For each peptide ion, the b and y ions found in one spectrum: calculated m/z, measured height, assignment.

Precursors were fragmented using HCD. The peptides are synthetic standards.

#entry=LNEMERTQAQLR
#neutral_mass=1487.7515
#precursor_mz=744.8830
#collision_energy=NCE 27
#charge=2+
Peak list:
175.119 (798) "y1"
228.134 (147) "b2"
357.177 (517) "b3"
436.757 (999) "y7²⁺"
566.798 (923) "y9²⁺"
601.285 (228) "b10²⁺"
615.357 (115) "y5"
631.320 (214) "y10²⁺"
1073.504 (150) "b9"
1201.563 (161) "b10"
1314.647 (178) "b11"

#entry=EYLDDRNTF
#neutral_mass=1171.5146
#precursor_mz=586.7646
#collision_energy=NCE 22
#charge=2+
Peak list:
166.086 (412) "y1"
267.134 (156) "y2"
293.113 (390) "b2"
406.197 (79) "b3"
440.712 (256) "y7²⁺"
504.225 (139) "b8²⁺"
522.243 (69) "y8²⁺"
537.278 (91) "y4"
652.305 (253) "y5"
767.332 (999) "y6"
880.416 (743) "y7"
906.395 (45) "b7"
1007.443 (70) "b8"

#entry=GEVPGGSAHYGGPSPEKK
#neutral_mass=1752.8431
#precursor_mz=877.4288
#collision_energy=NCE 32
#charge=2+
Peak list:
147.113 (30) "y1"
187.071 (175) "b2"
275.208 (62) "y2"
286.140 (56) "b3"
501.303 (84) "y4"
657.826 (48) "y13²⁺"
685.388 (30) "y6"
686.336 (40) "y14²⁺"
734.863 (999) "y15²⁺"
784.397 (134) "y16²⁺"
799.431 (129) "y8"
962.494 (87) "y9"
1012.448 (33) "b11"
1099.553 (84) "y10"
1170.590 (42) "y11"
1257.622 (34) "y12"
1371.665 (47) "y14"
1468.718 (255) "y15"

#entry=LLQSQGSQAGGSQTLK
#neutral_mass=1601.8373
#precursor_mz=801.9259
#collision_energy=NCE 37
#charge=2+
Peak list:
147.113 (387) "y1"
227.175 (533) "b2"
260.197 (249) "y2"
355.234 (312) "b3"
361.245 (385) "y3"
442.266 (105) "b4"
489.303 (187) "y4"
576.335 (251) "y5"
633.357 (326) "y6"
690.378 (999) "y7"
761.415 (864) "y8"
889.474 (134) "y9"
976.506 (240) "y10"
1033.527 (935) "y11"
1161.586 (146) "y12"
1248.618 (447) "y13"
1376.676 (73) "y14"

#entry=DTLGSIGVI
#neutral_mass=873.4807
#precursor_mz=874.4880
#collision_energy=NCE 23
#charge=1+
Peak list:
231.170 (14) "y2"
288.192 (26) "y3"
330.166 (35) "b3"
387.187 (114) "b4"
401.276 (160) "y4"
474.219 (246) "b5"
488.308 (68) "y5"
545.329 (114) "y6"
587.304 (306) "b6"
644.325 (489) "b7"
658.413 (94) "y7"
743.393 (999) "b8"

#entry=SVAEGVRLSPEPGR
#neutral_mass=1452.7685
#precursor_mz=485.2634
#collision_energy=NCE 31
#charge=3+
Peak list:
165.100 (6) "y3²⁺"
175.119 (31) "y1"
187.108 (147) "b2"
258.145 (36) "b3"
278.148 (7) "y5²⁺"
329.193 (105) "y3"
387.187 (6) "b4"
456.257 (8) "y8²⁺"
505.791 (12) "y9²⁺"
534.301 (164) "y10²⁺"
555.289 (38) "y5"
598.823 (143) "y11²⁺"
634.341 (999) "y12²⁺"
642.321 (18) "y6"
683.875 (14) "y13²⁺"
755.405 (9) "y7"

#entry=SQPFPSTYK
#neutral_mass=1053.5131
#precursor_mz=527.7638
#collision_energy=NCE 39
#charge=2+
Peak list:
147.113 (106) "y1"
216.098 (379) "b2"
298.158 (44) "y5²⁺"
310.176 (165) "y2"
411.224 (147) "y3"
420.219 (11) "y7²⁺"
498.256 (131) "y4"
595.309 (999) "y5"
742.377 (164) "y6"
839.430 (258) "y7"

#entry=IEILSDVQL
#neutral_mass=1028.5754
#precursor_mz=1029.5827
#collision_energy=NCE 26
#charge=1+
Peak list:
243.134 (491) "b2"
260.160 (295) "y2"
356.218 (913) "b3"
359.229 (92) "y3"
469.302 (428) "b4"
474.256 (29) "y4"
556.334 (170) "b5"
561.288 (206) "y5"
671.361 (999) "b6"
674.372 (181) "y6"
770.429 (939) "b7"
787.456 (200) "y7"
898.488 (400) "b8"
916.499 (10) "y8"

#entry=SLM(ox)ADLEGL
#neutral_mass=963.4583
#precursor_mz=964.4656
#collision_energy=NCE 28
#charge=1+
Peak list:
201.123 (118) "b2"
318.166 (62) "y3"
348.159 (537) "b3"
419.196 (288) "b4"
534.223 (999) "b5"
647.307 (491) "b6"
764.349 (67) "y7"
776.349 (368) "b7"
833.371 (129) "b8"

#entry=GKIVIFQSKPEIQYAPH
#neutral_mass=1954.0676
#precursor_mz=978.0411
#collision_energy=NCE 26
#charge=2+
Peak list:
156.077 (365) "y1"
253.130 (999) "y2"
299.208 (82) "b3"
324.167 (72) "y3"
398.276 (111) "b4"
487.230 (75) "y4"
511.360 (169) "b5"
615.289 (94) "y5"
658.429 (98) "b6"
786.487 (98) "b7"
828.941 (88) "y14²⁺"
900.506 (86) "b16²⁺"
954.468 (226) "y8"
1001.614 (225) "b9"
1169.595 (77) "y10"
1297.654 (89) "y11"
1444.722 (72) "y12"
1557.806 (97) "y13"
1702.953 (234) "b15"

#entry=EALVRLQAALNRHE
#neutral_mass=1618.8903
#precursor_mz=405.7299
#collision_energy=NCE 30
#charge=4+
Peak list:
148.060 (265) "y1"
201.087 (42) "b2"
278.135 (61) "y4²⁺"
285.119 (101) "y2"
334.677 (226) "y5²⁺"
370.196 (188) "y6²⁺"
403.227 (752) "y10³⁺"
405.714 (301) "y7²⁺"
436.249 (999) "y11³⁺"
441.220 (91) "y3"
469.744 (28) "y8²⁺"
473.944 (425) "y12³⁺"
497.623 (51) "y13³⁺"
555.263 (759) "y4"
604.336 (87) "y10²⁺"
653.871 (234) "y11²⁺"
668.347 (625) "y5"
710.413 (25) "y12²⁺"
739.385 (216) "y6"
810.422 (128) "y7"

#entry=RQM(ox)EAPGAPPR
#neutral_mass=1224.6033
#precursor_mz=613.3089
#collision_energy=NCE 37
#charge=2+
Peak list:
175.119 (652) "y1"
272.172 (150) "y2"
285.167 (111) "b2"
297.672 (50) "y6²⁺"
316.645 (90) "b5²⁺"
369.224 (713) "y3"
393.682 (88) "b7²⁺"
440.262 (101) "y4"
561.245 (211) "b4"
594.336 (809) "y6"
632.282 (200) "b5"
665.373 (999) "y7"
786.356 (222) "b7"
794.416 (840) "y8"
857.393 (944) "b8"
1069.510 (119) "y10"

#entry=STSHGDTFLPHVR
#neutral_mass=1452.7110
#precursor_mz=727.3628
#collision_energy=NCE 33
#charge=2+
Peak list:
175.119 (272) "y1"
189.087 (52) "b2"
274.187 (84) "y2"
411.246 (65) "y3"
413.178 (191) "b4"
470.199 (103) "b5"
508.299 (969) "y4"
521.277 (14) "y9²⁺"
585.226 (154) "b6"
589.807 (703) "y10²⁺"
621.383 (214) "y5"
633.323 (277) "y11²⁺"
683.847 (54) "y12²⁺"
686.274 (47) "b7"
768.452 (210) "y6"
833.342 (96) "b8"
869.499 (377) "y7"
946.427 (171) "b9"
984.526 (251) "y8"
1041.548 (999) "y9"
1178.607 (81) "y10"
1180.538 (35) "b11"
1265.639 (62) "y11"
1279.607 (15) "b12"

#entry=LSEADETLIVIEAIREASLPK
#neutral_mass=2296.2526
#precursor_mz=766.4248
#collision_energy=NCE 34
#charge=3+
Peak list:
147.113 (349) "y1"
201.123 (654) "b2"
244.166 (999) "y2"
663.393 (140) "y12²⁺"
719.935 (283) "y13²⁺"
776.477 (252) "y14²⁺"
827.001 (262) "y15²⁺"
891.522 (188) "y16²⁺"
949.036 (418) "y17²⁺"
984.554 (452) "y18²⁺"
1049.076 (298) "y19²⁺"
1092.592 (232) "y20²⁺"
1113.626 (170) "y10"
1226.710 (270) "y11"
1325.779 (205) "y12"
1438.863 (121) "y13"